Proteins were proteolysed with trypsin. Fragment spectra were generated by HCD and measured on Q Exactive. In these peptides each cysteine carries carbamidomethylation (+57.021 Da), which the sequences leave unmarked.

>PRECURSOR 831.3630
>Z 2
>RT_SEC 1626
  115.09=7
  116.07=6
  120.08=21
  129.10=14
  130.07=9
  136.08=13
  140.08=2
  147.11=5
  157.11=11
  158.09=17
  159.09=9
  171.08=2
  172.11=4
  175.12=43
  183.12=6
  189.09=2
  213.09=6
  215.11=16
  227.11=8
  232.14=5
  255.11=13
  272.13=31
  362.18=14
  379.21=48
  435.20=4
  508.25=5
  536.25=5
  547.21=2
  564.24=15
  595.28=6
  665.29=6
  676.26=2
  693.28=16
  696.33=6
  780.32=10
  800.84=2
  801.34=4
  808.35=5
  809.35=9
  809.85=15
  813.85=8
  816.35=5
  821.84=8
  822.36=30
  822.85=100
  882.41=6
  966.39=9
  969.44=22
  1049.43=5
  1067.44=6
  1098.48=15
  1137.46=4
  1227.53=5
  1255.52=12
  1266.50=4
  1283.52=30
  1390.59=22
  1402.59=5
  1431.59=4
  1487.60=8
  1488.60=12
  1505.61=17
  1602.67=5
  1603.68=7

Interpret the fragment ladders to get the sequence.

Precursor (2+) at m/z 831.3630: neutral mass 1660.711 Da.

y series from the C-terminal end, starting value H2O + H+ (19.018):
y1 175.12: +156.10 = R
y2 232.14: +57.02 = G
y3 379.21: +147.07 = F
y4 508.25: +129.04 = E
y5 595.28: +87.03 = S
y6 696.33: +101.05 = T
y7 882.41: +186.08 = W
y8 969.44: +87.03 = S
y9 1098.48: +129.04 = E
y10 1227.53: +129.05 = E
y11 1390.59: +163.06 = Y
y12 1505.61: +115.02 = D
From the end of the y ladder to the whole peptide (MH+): 156.11 = R

b ladder (N-terminus first), start = proton (1.007):
b2 272.13: +271.12 = a gap that may be D + R (this step gives no order)
b3 435.20: +163.07 = Y
b4 564.24: +129.04 = E
b5 693.28: +129.04 = E
b6 780.32: +87.04 = S
b7 966.39: +186.07 = W
b8 1067.44: +101.05 = T
b10 1283.52: +216.08 = a gap that may be D + T, or E + S (this step gives no order)
b12 1487.60: +204.08 = a gap that may be F + G (this step gives no order)
Going from the last b ion to the whole peptide (MH+ minus water): 156.11 = R

Matched peptide: RDYEESWTSEFGR. Calculated mass: 1660.712 Da.

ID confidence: secure, 99%
Marked peaks: 175.12: y1; 232.14: y2; 379.21: y3; 508.25: y4; 595.28: y5; 696.33: y6; 882.41: y7; 969.44: y8; 1098.48: y9; 1227.53: y10; 1390.59: y11; 1505.61: y12; 272.13: b2; 435.20: b3; 564.24: b4; 693.28: b5; 780.32: b6; 966.39: b7; 1067.44: b8; 1283.52: b10; 1487.60: b12; 157.11: y1-H2O; 158.09: y1-NH3; 215.11: y2-NH3; 362.18: y3-NH3; 1488.60: y12-NH3; 255.11: b2-NH3; 547.21: b4-NH3; 676.26: b5-NH3; 1049.43: b8-H2O; 1137.46: b9-NH3; 1266.50: b10-NH3; 536.25: a4; 665.29: a5; 1255.52: a10; 822.36: precursor-H2O++; 822.85: precursor-NH3++; 171.08: int TS-H2O; 189.09: int TS; 120.08: imm F; 136.08: imm Y; 159.09: imm W